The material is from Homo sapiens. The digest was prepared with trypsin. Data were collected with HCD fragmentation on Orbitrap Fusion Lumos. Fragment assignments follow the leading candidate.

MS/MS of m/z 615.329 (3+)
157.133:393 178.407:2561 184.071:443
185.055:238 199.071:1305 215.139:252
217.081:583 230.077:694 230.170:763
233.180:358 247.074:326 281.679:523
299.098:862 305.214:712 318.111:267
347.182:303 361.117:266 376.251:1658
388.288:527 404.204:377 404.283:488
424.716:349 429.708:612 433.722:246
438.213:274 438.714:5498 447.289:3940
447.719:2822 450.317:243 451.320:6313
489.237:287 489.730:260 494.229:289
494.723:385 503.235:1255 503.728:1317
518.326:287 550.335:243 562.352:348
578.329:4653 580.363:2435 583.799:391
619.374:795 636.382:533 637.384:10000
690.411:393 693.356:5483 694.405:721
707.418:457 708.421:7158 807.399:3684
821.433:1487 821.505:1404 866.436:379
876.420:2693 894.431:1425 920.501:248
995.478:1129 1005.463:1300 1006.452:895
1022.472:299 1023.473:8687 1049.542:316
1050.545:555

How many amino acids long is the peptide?
Number of residues: 12.

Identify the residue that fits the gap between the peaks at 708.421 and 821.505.
A gap of 113.084 fits leucine or isoleucine (L/I), residue mass 113.084.

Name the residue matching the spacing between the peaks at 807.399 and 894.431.
Gap 87.032: serine (S), residue mass 87.032.

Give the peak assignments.
int(SE-H2O) 199.071
int(SE) 217.081
int(DN) 230.077
int(MD) 247.074
y2-H2O^2+ 281.679
intact tag 305.214
int(AMD) 318.111
int(MDN) 361.117
b1 376.251
b2 447.289
y1 451.320
a3 550.335
y2-H2O 562.352
b3 578.329
y2 580.363
y3-H2O 619.374
y3 637.384
y4-H2O 690.411
b4 693.356
y4 708.421
b5 807.399
y5 821.505
a6 866.436
b6-H2O 876.420
b6 894.431
a7 995.478
b7-H2O 1005.463
b7-NH3 1006.452
b7 1023.473

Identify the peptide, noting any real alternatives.
* (tmtpro)-AAMDNSEIAGEK(tmtpro) 99%

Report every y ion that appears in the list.
y1, y2, y3, y4 and y5.

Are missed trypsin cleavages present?
No.